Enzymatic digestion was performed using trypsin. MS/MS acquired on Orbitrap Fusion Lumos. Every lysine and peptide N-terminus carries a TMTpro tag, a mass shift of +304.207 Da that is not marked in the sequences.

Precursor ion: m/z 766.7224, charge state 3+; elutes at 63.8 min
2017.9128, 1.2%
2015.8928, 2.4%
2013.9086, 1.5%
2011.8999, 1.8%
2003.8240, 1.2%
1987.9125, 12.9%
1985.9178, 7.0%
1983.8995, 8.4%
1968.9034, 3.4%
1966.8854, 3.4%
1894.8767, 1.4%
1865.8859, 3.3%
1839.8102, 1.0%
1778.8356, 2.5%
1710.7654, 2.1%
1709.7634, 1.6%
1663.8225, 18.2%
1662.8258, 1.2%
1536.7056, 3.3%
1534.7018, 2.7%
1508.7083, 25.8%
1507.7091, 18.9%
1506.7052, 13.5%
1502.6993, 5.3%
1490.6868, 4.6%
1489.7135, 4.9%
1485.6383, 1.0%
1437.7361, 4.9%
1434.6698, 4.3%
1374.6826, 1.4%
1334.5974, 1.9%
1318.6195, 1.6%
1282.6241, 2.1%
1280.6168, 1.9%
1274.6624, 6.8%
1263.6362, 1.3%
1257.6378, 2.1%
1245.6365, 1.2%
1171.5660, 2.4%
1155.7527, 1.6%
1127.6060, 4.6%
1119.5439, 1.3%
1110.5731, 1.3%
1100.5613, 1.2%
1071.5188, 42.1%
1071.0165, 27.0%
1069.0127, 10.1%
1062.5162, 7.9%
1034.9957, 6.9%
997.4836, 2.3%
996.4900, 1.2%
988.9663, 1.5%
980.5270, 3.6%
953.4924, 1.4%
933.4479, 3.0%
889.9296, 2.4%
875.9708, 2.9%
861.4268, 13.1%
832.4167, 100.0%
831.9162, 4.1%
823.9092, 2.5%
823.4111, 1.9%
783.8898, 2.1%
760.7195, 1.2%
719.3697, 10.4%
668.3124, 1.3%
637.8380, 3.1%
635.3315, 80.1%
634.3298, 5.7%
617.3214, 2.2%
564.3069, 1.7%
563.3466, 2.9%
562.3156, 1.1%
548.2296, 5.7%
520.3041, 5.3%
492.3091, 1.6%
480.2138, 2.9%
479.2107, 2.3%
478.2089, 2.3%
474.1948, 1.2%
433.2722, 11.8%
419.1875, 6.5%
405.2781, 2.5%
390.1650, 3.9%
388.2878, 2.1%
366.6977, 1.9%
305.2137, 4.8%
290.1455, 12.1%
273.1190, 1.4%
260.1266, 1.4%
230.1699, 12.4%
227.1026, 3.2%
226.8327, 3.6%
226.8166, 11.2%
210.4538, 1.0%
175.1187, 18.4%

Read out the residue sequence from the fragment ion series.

A neutral mass of 2297.145 Da follows from the precursor at m/z 766.7224 with charge 3+.

The y series goes from the C-terminus, and its starting value is water plus a proton (19.018):
y1 175.1187: +156.1009 = R
y2 290.1455: +115.0268 = D
y3 419.1875: +129.0420 = E
y4 548.2296: +129.0421 = E
y5 980.5270: +432.2974 = K(+304.21)
y6 1127.6060: +147.0790 = F
y7 1274.6624: +147.0564 = F
y8 1437.7361: +163.0737 = Y
y10 1663.8225: +226.0864 = a gap that could be E + P
y12 1865.8859: +202.0634 = a gap that could be A + M, or C + V, or D + S
Remainder from the last y ion to MH+: 432.27 = Q with the terminal +304.21

b ladder (N-terminus first), start = proton (1.007):
b1 433.2722: +432.2649 = Q with the terminal +304.21
b2 520.3041: +87.0319 = S
b3 635.3315: +115.0274 = D
b5 861.4268: +226.0953 = a gap that could be E + P
b7 1171.5660: +310.1392 = a gap that could be F + Y
b8 1318.6195: +147.0535 = F

These steps get as far as QSD[226.0953]YFFKEEDR, leaving the gaps open.

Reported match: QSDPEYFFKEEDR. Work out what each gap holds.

226.0953: PE, 226.095 by calculation
Its calculated mass is 2297.146 Da, and the precursor gives 2297.145.

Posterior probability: 99%
Ions assigned:
ion	m/z
y1	175.1187
y2	290.1455
y3	419.1875
y4	548.2296
y5	980.5270
y6	1127.6060
y6++	564.3069
y7	1274.6624
y7++	637.8380
y8	1437.7361
y8++	719.3697
y9++	783.8898
y10	1663.8225
y10++	832.4167
y11++	889.9296
y12	1865.8859
y12++	933.4479
b1	433.2722
b2	520.3041
b3	635.3315
b5	861.4268
b7	1171.5660
b8	1318.6195
b9++	875.9708
b12++	1062.5162
y2-NH3	273.1190
y6-NH3	1110.5731
y7-NH3	1257.6378
y10-H2O++	823.4111
y10-NH3++	823.9092
b3-H2O	617.3214
b11-NH3++	996.4900
a1	405.2781
a2	492.3091
precursor-H2O+++	760.7195
int(PE)	227.1026
int(PEY)	390.1650
whole tag	305.2137